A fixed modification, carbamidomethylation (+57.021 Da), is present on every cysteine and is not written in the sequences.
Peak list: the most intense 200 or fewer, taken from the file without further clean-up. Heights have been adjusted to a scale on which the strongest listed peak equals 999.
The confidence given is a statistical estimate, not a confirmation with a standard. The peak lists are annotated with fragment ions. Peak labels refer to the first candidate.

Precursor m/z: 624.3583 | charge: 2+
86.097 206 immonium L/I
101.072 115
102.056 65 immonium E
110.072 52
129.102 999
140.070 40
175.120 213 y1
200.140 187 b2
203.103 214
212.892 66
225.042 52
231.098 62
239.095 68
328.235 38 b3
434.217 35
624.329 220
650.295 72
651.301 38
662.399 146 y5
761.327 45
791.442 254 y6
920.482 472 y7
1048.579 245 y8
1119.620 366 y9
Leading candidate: KAKEELFNLR [near certain, 99%]
PTMs: none
Formula: C56H94N16O16
Calculated mass: 1246.7034 Da
Share of listed intensity explained: 51%
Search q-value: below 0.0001
Residues the ladder does not order: L6-L9

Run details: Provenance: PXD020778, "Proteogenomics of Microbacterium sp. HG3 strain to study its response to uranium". The sample was sourced from Microbacterium sp. Sample conditions: strain: HG3. Digestion enzyme: trypsin. The mass spectrometer used for acquisition was Q Exactive HF.